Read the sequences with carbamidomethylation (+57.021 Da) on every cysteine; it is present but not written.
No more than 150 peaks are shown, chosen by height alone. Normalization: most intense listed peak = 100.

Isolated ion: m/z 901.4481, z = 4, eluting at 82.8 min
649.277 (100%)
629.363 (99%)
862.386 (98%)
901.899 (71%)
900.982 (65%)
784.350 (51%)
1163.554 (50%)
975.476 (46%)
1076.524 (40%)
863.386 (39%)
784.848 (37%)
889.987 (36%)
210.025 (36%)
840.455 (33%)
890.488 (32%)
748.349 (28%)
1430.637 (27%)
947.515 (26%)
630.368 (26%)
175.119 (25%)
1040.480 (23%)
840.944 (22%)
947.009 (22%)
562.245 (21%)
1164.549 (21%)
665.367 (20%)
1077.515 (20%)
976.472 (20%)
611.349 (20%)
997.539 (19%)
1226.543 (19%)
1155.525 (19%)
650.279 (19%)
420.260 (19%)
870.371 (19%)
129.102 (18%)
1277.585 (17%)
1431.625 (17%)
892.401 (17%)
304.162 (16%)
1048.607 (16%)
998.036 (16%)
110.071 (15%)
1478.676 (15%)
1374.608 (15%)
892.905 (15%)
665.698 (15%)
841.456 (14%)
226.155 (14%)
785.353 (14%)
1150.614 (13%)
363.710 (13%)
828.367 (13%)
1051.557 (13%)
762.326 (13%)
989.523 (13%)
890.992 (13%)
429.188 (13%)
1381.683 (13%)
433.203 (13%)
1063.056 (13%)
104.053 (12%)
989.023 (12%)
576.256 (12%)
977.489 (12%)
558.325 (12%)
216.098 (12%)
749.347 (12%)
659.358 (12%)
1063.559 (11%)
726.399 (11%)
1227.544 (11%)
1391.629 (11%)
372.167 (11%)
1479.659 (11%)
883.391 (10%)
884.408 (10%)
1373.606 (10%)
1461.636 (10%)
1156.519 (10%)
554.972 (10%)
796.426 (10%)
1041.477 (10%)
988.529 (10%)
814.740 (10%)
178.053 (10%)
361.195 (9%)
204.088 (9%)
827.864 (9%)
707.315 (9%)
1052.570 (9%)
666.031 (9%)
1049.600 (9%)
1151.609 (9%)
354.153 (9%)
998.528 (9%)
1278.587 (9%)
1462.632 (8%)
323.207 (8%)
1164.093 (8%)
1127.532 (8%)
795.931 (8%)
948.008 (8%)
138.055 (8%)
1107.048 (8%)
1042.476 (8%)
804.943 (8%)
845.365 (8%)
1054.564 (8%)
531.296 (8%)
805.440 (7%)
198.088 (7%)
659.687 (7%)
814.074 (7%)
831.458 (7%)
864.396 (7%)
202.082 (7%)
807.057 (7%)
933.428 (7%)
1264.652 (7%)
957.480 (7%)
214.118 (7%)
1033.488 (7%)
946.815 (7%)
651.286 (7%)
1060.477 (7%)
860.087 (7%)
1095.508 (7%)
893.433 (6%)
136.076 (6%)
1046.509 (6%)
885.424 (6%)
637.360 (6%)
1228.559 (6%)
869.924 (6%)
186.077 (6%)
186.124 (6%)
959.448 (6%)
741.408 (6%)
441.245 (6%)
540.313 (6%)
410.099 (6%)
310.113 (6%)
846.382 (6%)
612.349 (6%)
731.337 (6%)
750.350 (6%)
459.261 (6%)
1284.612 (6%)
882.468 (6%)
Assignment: KGTATVAPPPKPAGFSTAVNTMSNNSTINVSEEER
Chance of being right: 99%
Not ruled out: n/a
Chemical formula: C152H248N44O55S; Share of listed intensity explained: 58%; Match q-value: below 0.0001; Protein: ENTH domain-containing protein (DPMN_052383, A0A9D4CLV6)
Peak annotations:
649.277,y5
629.363,b7
862.386,y7
1163.554,y10
975.476,y8
1076.524,y9
863.386,y7 iso1
889.987,b19(2+)
840.455,b18(2+)
890.488,b19(2+) iso1
748.349,y6
947.515,b20(2+) iso1
630.368,b7 iso1
175.119,y1
947.009,b20(2+)
562.245,y4
1164.549,y10 iso1
665.367,b21(3+)
976.472,y8 iso1
611.349,b7-H2O
997.539,b21(2+)
650.279,y5 iso1
420.260,internal-PPPK
1277.585,y11
304.162,y2
1048.607,b11
998.036,b21(2+) iso1
1478.676,y13
1374.608,y12-NH3
665.698,b21(3+) iso1
226.155,internal-PK
363.710,b8(2+)
989.523,b21-H2O(2+) iso2
890.992,b19(2+) iso2
1381.683,y26-H2O(2+)
433.203,y3
1063.056,b22(2+)
104.053,Imm-M
989.023,b21-H2O(2+) iso1
558.325,b6
216.098,internal-NT
749.347,y6 iso1
1063.559,b22(2+) iso1
726.399,b8
1391.629,y12
1373.606,y12-H2O
1461.636,y13-NH3
796.426,b17-NH3(2+)
988.529,b21-H2O(2+)
666.031,b21(3+) iso2
1278.587,y11 iso1
1462.632,y13-NH3 iso1
323.207,internal-PPK
795.931,b17-H2O(2+)
804.943,b17(2+)
845.365,y7-NH3
1054.564,b22-NH3(2+)
805.440,b17(2+) iso1
198.088,internal-NT-H2O
814.074,b25(3+)
831.458,b18-H2O(2+)
864.396,y7 iso2
202.082,internal-SN
957.480,y8-H2O
214.118,internal-VN
651.286,y5 iso2
637.360,b14(2+)
186.124,b2
441.245,b5-H2O
540.313,b6-H2O
612.349,b7-H2O iso1
731.337,y13-NH3(2+)
750.350,y6 iso2
459.261,b5

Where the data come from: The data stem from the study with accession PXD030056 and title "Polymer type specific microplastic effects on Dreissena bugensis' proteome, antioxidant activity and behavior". The biological source of the sample is Dreissena rostriformis bugensis. Quagga mussels (Dreissena bugensis) were exposed for nine days to microplastic particles of polyamide, polyethylene terephthalate, polystyrene or polylactic acid, or to ground mussel shell as a natural particle control. Behaviour, antioxidant enzyme activity and the digestive gland proteome were compared between exposure groups. Experimental condition: material: digestive gland. The sample was digested using trypsin. The instrument in this experiment was Q Exactive HF-X.